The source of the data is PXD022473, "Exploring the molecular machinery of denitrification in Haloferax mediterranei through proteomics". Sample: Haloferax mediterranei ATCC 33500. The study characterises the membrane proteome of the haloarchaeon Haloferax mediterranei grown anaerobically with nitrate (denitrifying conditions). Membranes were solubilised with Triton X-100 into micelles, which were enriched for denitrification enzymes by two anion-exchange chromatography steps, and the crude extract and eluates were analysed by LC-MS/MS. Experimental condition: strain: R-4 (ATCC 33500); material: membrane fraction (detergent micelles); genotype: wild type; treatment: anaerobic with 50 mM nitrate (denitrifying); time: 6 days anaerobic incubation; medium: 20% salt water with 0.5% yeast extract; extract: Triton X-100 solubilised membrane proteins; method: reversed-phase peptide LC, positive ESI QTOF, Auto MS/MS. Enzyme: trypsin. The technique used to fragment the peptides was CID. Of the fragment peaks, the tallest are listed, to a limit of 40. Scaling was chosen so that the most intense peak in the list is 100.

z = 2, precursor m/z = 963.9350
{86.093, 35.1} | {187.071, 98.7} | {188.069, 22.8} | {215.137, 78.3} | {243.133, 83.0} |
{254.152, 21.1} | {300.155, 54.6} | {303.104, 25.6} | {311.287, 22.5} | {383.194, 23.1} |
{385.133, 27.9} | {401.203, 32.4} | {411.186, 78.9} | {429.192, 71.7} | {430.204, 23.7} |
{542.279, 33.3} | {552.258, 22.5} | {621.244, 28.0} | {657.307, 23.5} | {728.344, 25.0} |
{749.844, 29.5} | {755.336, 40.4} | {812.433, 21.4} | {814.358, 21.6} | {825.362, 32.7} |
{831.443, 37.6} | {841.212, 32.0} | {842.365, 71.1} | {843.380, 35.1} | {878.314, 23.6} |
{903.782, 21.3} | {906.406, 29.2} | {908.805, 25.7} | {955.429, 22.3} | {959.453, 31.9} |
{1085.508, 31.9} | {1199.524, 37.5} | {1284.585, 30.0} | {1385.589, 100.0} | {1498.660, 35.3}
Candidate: EIGEIDADEISFGGMTDK
Est. probability: 99%
PTMs: none | Monoisotopic mass: 1925.8564 Da | Mass error: -0.5 ppm | Matched intensity: 67% | Cleavages seen: 9 of 17 | Protein match: PacF protein (pacF, I3RB88) | Species: Haloferax mediterranei | Precursor neutral mass: 1925.855 Da | Order not fixed by the main ion series: E1-I2, E9-I10, F12-K18
Matched peaks: internal-GE 187.071, a2 215.137, b2 243.133, b3 300.155, a4 401.203, b4-H2O 411.186, b4 429.192, b5 542.279, b6 657.307, b7 728.344, y14^2+ 749.844, y7 755.336, y15^2+ 814.358, b8-H2O 825.362, y8 842.365, b8 843.380, precursor-NH3^2+ 955.429, b10 1085.508, y11 1199.524, y13 1385.589, y14 1498.660